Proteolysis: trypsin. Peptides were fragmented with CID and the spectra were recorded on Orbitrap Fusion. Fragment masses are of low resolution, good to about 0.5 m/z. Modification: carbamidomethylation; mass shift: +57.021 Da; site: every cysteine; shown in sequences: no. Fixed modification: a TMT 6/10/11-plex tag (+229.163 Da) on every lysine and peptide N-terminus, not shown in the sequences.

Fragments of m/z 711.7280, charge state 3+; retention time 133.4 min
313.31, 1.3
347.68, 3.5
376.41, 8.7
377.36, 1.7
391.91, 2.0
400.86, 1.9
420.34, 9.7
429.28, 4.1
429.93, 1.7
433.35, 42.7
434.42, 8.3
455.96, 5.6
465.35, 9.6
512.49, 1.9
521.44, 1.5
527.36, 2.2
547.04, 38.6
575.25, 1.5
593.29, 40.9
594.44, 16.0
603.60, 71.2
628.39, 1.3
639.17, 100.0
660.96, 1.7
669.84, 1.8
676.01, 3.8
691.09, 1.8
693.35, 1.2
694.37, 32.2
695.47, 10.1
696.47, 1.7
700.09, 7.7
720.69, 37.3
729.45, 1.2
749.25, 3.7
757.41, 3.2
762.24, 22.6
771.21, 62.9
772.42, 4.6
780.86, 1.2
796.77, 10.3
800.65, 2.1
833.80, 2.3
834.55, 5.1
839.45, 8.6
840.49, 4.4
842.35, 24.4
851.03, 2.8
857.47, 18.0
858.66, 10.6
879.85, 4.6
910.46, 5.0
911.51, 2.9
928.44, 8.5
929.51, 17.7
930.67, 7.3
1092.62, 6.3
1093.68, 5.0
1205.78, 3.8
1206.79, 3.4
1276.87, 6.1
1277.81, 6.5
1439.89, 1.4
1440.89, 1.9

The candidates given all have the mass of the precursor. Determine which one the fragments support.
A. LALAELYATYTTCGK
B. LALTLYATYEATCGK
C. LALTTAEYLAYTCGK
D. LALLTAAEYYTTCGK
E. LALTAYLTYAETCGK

Selected: C, LALTTAEYLAYTCGK. Matched b and y ion counts: 8 for A, 9 for B, 18 for C, 9 for D and 8 for E.

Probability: 99%
Peak identities: y4++ (347.68), y1 (376.41), y1 isotope (377.36), y5++ (429.28), y2 (433.35), y2 isotope (434.42), b7++ (465.35), b3 (527.36), b8++ (547.04), y3 (593.29), y3 isotope (594.44), b9++ (603.60), b4 (628.39), b10++ (639.17), y4 (694.37), y4 isotope (695.47), b11++ (720.69), b5 (729.45), b12-H2O++ (762.24), b12++ (771.21), b6 (800.65), y5-H2O (839.45), b13-H2O++ or b13-NH3++ (842.35), b13++ (851.03), y5 (857.47), y5 isotope (858.66), y6-H2O (910.46), y6 (928.44), b7 (929.51), b7 isotope (930.67), b8 (1092.62), b8 isotope (1093.68), b9 (1205.78), b9 isotope (1206.79), b10 (1276.87), b11 (1439.89)